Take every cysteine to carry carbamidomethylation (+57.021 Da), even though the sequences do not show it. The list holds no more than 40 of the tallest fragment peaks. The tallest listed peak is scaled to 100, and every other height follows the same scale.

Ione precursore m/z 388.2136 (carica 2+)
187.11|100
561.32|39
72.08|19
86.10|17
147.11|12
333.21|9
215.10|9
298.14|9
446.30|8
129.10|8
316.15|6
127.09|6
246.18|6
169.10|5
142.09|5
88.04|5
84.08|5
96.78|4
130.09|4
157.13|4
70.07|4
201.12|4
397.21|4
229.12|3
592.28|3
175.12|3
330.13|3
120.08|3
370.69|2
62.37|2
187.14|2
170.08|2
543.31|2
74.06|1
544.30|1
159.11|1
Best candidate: DVDLSVK
P(correct): 0.99
Monoisotopic mass: 774.4123 Da
Intensity explained: 84%
Bond coverage: 5 of 6
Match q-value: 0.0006
Observed mass: 774.413 Da
Fragment matches: Imm-V (72.08), Imm-K-NH3 (84.08), Imm-L/I (86.10), a1+ (88.04), y1-H2O+ (129.10), y1-NH3+ (130.09), y1+ (147.11), a2+ (187.11), LS internal (201.12), b2+ (215.10), DL internal (229.12), y2+ (246.18), DLS-H2O internal (298.14), DLS internal (316.15), b3+ (330.13), y3+ (333.21), y4+ (446.30), y5-H2O+ (543.31), y5+ (561.32)

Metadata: Experimental condition: organism: Synechococcus; treatment: cyanophage infection. The digest was prepared with trypsin. Mass spectrometer Q Exactive, fragmentation HCD.